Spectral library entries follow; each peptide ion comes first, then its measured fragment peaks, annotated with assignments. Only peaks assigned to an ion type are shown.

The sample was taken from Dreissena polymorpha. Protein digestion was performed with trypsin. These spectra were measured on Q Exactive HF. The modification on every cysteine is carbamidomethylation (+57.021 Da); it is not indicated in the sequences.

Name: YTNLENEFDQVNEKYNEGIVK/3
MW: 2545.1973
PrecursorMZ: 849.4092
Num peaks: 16
200.139 74 int NL-CO
216.097 42 int TN
228.135 35 int NL
237.122 100 a2
244.092 56 int EN
246.181 87 y2
247.107 63 b2-H2O
265.118 23 b2
361.151 53 b3-H2O
379.161 60 b3
391.159 18 int NEF
822.435 54 y7
841.921 21 y14²⁺
963.459 40 y16²⁺
1193.618 76 y10
1292.687 48 y11
Match probability: 0.99

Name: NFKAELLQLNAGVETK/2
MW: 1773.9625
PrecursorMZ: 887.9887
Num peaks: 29
129.102 100 y1-H2O
147.112 7 y1
228.134 6 int LN
230.149 5 y2-H2O
234.124 44 a2
248.160 24 y2
262.118 19 b2
276.170 5 int FK
359.190 19 y3-H2O
373.186 7 b3-NH3
377.201 16 y3
390.213 4 b3
443.238 7 b4-H2O
461.249 15 b4
476.270 5 y4
533.291 17 y5
590.293 14 b5
604.327 13 y6
703.377 11 b6
718.371 30 y7
816.451 7 b7
831.459 26 y8
942.487 6 y9-NH3
944.509 5 b8
959.513 19 y9
1072.599 32 y10
1185.679 25 y11
1314.716 16 y12
1385.767 35 y13
Match probability: 0.99

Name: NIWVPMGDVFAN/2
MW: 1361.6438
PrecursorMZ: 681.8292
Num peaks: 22
104.053 4 imm. M
120.081 100 imm. F
133.061 79 y1
159.092 87 imm. W
187.071 23 y2-NH3
191.118 10 int FA-CO
200.140 92 a2
204.099 27 y2
219.113 11 int FA
228.134 69 b2
229.100 5 int PM
258.161 10 int WV-CO
286.122 5 int PMG
286.154 5 int WV
351.166 6 y3
401.148 75 int PMGD
414.212 66 b3
500.216 34 int PMGDV
513.280 23 b4
647.283 14 int PMGDVF
833.356 5 y8-NH3
850.381 14 y8
Match probability: 0.99